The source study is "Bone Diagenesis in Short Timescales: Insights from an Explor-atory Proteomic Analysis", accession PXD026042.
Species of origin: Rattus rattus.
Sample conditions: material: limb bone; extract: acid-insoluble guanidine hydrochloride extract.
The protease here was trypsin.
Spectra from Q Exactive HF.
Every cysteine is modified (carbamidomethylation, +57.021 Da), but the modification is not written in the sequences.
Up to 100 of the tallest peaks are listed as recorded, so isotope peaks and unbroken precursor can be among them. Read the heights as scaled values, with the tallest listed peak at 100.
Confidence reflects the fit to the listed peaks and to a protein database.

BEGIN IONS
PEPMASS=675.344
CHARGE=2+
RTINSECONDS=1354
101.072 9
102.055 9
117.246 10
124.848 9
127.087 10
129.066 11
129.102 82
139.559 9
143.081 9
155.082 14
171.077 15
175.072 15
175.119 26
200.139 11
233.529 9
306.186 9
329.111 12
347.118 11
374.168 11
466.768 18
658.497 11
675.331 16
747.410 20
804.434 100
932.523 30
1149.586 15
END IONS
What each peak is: 175.119 (y(1)), 747.410 (y(6)), 804.434 (y(7)), 932.523 (y(8)), 466.768 (y(8) 2+), 175.072 (b(2)), 347.118 (b(4)), 329.111 (b(4)-H2O), 127.087 (internal GP-CO), 129.066 (internal GA), 155.082 (internal GP), 200.139 (internal AK)
Call: SSDGAKGPQFISR
Confidence in the match: 0.99
PTMs: none
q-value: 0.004
Source protein: Aa1018 (Vtn, Q7TQ11)
Position in protein: 335-347
Measured neutral mass: 1348.673 Da
Stretches of unproven order: D3-G4, P8-S12